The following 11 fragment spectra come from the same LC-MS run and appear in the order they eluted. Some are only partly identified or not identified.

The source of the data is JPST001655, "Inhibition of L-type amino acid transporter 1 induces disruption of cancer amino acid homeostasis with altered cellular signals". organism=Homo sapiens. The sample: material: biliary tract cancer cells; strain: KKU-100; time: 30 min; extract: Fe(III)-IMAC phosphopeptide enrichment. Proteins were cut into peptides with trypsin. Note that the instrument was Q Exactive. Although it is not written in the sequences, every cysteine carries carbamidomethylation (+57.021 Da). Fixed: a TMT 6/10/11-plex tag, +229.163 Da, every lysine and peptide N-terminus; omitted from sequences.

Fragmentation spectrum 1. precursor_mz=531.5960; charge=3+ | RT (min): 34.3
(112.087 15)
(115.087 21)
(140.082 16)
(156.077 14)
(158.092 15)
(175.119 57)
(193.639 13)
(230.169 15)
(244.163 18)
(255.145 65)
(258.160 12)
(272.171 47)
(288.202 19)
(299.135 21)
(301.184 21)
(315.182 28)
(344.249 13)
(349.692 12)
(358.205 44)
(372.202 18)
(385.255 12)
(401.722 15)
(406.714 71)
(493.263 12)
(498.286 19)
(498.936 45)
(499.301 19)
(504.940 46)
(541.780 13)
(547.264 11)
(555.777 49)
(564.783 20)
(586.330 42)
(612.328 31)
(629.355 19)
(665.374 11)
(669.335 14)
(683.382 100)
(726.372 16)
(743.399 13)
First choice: RENNS(ph)PSNLPR, 99%
Annotated peaks:
  683.382 y6
  406.714 b5-H3PO4 2+
  255.145 y2-NH3
  175.119 y1
  555.777 b8-H3PO4 2+
  272.171 y2
  498.936 p-H3PO4 3+
  586.330 y5
  612.328 b3-NH3
  315.182 b3 2+
  299.135 int(PSN)
  629.355 b3
  499.301 y4
  498.286 b2-NH3
  372.202 b4 2+
  726.372 b4-NH3
  158.092 y1-NH3
  112.087 immonium R-NH3
  230.169 whole tag
  193.639 b1 2+
  743.399 b4
  385.255 y3
  258.160 b2 2+
  665.374 y6-H2O

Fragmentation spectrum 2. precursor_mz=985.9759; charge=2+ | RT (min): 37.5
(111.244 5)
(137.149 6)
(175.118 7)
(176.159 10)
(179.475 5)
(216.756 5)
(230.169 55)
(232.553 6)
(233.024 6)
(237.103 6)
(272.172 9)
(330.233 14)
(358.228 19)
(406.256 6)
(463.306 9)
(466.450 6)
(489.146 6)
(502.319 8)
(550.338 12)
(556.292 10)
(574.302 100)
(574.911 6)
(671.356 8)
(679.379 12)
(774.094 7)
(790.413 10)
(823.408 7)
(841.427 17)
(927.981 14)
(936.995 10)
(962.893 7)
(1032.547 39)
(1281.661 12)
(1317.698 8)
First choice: QTDPST(ph)PQQESSK, 70% or QTDPS(ph)TPQQESSK, 25%
The doubt is over which residue is modified.
Annotated peaks under the best match:
  574.302 b3
  230.169 whole tag
  1032.547 y7
  358.228 b1
  841.427 b6-H3PO4
  330.233 a1
  550.338 y3
  679.379 y4
  556.292 b3-H2O
  790.413 y5-NH3
  936.995 p-H3PO4 2+
  463.306 y2
  671.356 b4

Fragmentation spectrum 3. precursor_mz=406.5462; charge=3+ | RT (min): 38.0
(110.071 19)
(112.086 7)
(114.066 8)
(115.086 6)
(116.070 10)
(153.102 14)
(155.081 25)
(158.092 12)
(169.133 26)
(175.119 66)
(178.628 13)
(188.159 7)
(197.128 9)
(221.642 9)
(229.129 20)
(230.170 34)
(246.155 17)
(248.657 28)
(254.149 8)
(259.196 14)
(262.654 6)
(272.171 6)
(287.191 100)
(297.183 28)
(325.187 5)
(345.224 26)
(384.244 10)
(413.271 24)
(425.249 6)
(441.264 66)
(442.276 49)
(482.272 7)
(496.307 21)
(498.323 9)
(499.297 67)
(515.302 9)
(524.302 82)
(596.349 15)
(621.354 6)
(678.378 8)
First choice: GPGT(ph)PGPVAR, 99%
Annotated peaks:
  287.191 b1
  524.302 b4-H3PO4
  499.297 y5
  175.119 y1
  441.264 b3
  442.276 y4
  230.170 whole tag
  169.133 int(PV-CO)
  345.224 y3
  155.081 int(PG)
  413.271 a3
  229.129 y2-NH3
  246.155 y2
  596.349 y6
  259.196 a1
  158.092 y1-NH3
  384.244 b2
  221.642 y4 2+
  197.128 int(PV)
  678.378 b6-H3PO4
  254.149 int(GPV)
  112.086 immonium R-NH3
  482.272 y5-NH3
  425.249 y4-NH3
  621.354 b5-H3PO4
  325.187 int(GPVA)

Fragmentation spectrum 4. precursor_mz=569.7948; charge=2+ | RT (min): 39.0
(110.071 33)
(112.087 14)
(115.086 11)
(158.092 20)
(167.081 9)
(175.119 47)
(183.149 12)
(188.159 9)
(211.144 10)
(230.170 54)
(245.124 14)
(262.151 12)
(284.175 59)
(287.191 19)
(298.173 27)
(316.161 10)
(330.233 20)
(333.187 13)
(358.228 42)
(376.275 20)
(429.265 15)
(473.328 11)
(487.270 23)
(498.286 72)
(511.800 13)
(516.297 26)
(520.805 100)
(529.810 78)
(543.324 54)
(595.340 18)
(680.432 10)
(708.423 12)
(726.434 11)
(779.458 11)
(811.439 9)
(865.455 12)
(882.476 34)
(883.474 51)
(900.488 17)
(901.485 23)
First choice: GAAS(ph)PLASR, 99%
Annotated peaks:
  520.805 p-H3PO4 2+
  498.286 b4-H3PO4
  543.324 y5
  230.170 whole tag
  175.119 y1
  358.228 b2
  158.092 y1-NH3
  330.233 a2
  287.191 b1
  595.340 b5-H3PO4
  429.265 b3
  245.124 y2-NH3
  112.087 immonium R-NH3
  333.187 y3
  708.423 b6-H3PO4
  183.149 int(PL-CO)
  262.151 y2
  779.458 b7-H3PO4
  211.144 int(PL)
  316.161 y3-NH3

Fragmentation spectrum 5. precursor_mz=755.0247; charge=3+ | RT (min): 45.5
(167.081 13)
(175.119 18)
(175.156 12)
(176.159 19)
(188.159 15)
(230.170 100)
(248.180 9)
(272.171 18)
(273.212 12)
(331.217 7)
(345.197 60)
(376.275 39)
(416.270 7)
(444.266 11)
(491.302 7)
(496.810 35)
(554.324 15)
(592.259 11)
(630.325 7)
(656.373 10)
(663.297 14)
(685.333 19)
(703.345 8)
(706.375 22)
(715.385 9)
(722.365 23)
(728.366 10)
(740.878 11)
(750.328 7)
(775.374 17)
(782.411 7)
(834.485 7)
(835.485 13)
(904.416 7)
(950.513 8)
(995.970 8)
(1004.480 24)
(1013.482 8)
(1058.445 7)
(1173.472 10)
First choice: DVGS(ph)DEEDDSGKDK, 99%
Annotated peaks:
  230.170 whole tag
  345.197 b1
  376.275 y1
  496.810 y5 2+
  722.365 p-H3PO4 3+
  685.333 b5-H3PO4
  554.324 y6 2+
  444.266 b2
  740.878 y9 2+
  1173.472 b9-H3PO4
  491.302 y2
  1058.445 b8-H3PO4
  416.270 a2

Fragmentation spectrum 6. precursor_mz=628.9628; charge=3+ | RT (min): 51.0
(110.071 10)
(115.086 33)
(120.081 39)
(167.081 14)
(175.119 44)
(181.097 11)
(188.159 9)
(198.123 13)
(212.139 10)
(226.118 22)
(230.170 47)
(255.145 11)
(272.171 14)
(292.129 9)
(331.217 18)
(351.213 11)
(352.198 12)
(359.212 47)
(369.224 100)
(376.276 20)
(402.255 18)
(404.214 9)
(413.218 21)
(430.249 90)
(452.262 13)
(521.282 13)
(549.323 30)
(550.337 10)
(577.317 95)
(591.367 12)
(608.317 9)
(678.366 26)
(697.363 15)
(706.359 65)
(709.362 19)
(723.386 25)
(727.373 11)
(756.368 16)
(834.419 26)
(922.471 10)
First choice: EAFEQPQTSST(ph)PPR as its M+1 isotope, 85% or EAFEQPQTSS(ph)TPPR as its M+1 isotope, 5%
The doubt is over which residue is modified.
Annotated peaks under the best match:
  369.224 y3
  577.317 b3
  430.249 b2
  706.359 b4
  359.212 b1
  230.170 whole tag
  175.119 y1
  120.081 immonium F
  549.323 a3
  834.419 b5
  678.366 a4
  226.118 int(QP)
  402.255 a2
  331.217 a1
  272.171 y2
  198.123 int(QP-CO)
  452.262 y4-H3PO4
  352.198 y3-NH3
  727.373 y7-H3PO4
  255.145 y2-NH3
  351.213 y3-H2O

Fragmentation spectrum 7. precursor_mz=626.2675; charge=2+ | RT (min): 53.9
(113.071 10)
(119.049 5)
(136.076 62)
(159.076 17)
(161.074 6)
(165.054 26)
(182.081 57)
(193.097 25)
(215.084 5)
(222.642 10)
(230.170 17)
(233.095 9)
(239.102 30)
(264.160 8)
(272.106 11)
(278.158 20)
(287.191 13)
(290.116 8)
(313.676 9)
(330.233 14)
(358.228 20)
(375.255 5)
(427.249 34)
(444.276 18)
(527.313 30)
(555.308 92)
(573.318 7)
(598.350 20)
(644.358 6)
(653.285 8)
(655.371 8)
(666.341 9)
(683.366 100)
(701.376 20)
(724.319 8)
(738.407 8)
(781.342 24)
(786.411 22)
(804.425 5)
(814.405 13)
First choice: GAS(ph)QAGMTGY, 99%
Annotated peaks:
  683.366 b6-H3PO4
  555.308 b4-H3PO4
  136.076 immonium Y
  182.081 y1
  427.249 b3-H3PO4
  239.102 y2
  781.342 b6
  358.228 b2
  159.076 int(TG)
  230.170 whole tag
  330.233 a2
  814.405 b7-H3PO4
  287.191 b1
  272.106 int(GMT-H2O)
  233.095 int(MT)
  653.285 b4
  724.319 b5
  290.116 int(GMT)
  215.084 int(MT-H2O)

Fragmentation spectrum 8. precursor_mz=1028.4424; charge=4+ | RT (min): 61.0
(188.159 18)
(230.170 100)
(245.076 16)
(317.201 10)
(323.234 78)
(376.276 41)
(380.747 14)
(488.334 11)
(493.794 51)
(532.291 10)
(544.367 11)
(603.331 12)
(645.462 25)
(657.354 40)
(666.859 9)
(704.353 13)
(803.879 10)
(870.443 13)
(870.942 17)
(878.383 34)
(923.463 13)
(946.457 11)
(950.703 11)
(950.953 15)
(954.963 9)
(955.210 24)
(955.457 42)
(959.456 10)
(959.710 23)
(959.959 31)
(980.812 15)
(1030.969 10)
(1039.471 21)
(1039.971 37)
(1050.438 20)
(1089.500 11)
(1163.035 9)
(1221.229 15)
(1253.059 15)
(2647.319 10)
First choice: SNTACDGDKES(ph)EVEDVET(ph)DSGNS(ph)PEDLRK, 70% or SNTACDGDKES(ph)EVEDVET(ph)DS(ph)GNSPEDLRK, 15% or SNTACDGDKES(ph)EVEDVETDS(ph)GNS(ph)PEDLRK, 5%
The doubt is over which residue is modified.
Annotated peaks under the best match:
  230.170 whole tag
  323.234 y3 2+
  493.794 y6 2+
  376.276 y1
  657.354 y10-H3PO4 2+
  1039.971 b15-H3PO4 2+ M+1
  878.383 b6
  645.462 y3
  1039.471 b15-H3PO4 2+
  1050.438 b8
  245.076 int(ED)
  380.747 y4 2+
  704.353 b9 2+
  603.331 b4
  532.291 b3
  317.201 b1

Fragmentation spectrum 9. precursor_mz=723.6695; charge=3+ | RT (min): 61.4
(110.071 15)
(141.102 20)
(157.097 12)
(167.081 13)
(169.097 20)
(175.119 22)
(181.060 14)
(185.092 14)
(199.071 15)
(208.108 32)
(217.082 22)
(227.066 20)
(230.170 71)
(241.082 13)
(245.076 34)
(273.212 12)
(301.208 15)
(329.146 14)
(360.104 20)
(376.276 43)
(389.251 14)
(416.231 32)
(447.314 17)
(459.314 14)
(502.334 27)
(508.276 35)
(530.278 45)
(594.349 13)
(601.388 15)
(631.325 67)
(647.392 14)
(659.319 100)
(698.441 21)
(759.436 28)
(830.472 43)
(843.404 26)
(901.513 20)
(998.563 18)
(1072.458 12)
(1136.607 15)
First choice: ADNEPSCS(ph)PAAQELLTR as its M+1 isotope, 98%
Annotated peaks:
  659.319 b4
  230.170 whole tag
  631.325 a4
  530.278 b3
  830.472 y7
  416.231 b2
  759.436 y6
  502.334 y4
  843.404 b6
  175.119 y1
  901.513 y8
  169.097 int(PA)
  141.102 int(PA-CO)
  998.563 y9
  301.208 b1
  329.146 int(AQE)
  185.092 int(PS)
  389.251 y3
  167.081 int(PS-H2O)
  1072.458 b8-H3PO4
  273.212 a1
  157.097 int(PS-CO)

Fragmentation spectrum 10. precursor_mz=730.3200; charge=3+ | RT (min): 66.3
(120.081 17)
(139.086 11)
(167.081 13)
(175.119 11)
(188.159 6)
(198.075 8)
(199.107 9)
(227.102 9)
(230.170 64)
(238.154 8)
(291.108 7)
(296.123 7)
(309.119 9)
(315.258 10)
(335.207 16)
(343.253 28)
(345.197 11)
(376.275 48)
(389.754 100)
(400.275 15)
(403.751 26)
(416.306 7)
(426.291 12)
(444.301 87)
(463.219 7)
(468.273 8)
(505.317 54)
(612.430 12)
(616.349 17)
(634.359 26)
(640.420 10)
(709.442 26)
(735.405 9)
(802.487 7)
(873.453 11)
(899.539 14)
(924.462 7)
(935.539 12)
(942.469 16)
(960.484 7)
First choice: LTPVS(ph)PESS(ph)S(ph)TEEK, 35% or LTPVS(ph)PES(ph)SS(ph)TEEK, 30% or LTPVS(ph)PES(ph)S(ph)STEEK, 25%
The doubt is over which residue is modified.
Annotated peaks under the best match:
  444.301 b2
  230.170 whole tag
  505.317 y2
  376.275 y1
  343.253 b1
  709.442 b5-H3PO4
  634.359 y3
  616.349 y3-H2O
  426.291 b2-H2O
  935.539 b7-H3PO4
  612.430 a4
  640.420 b4
  315.258 a1
  735.405 y4
  199.107 int(TP)
  227.102 int(PE)
  416.306 a2

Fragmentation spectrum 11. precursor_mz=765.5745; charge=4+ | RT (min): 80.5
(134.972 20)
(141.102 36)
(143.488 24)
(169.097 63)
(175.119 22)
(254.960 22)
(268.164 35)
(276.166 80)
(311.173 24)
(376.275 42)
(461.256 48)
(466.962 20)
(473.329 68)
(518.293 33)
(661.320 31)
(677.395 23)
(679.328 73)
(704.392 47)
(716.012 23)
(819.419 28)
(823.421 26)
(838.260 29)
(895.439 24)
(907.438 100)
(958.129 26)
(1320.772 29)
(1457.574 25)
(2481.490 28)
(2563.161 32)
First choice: SGSMSLDPAVADGSES(ph)ET(ph)EDSVLETR as its M+1 isotope, 35% or SGSMSLDPAVADGS(ph)ES(ph)ETEDSVLETR as its M+1 isotope, 30% or SGSMSLDPAVADGS(ph)ESET(ph)EDSVLETR as its M+1 isotope, 25%
The doubt is over which residue is modified.
Annotated peaks under the best match:
  907.438 b7
  276.166 y2
  679.328 b5
  169.097 int(PA)
  461.256 b3
  704.392 y6
  141.102 int(PA-CO)
  268.164 int(PAV)
  518.293 y4
  661.320 b5-H2O
  819.419 y7
  175.119 y1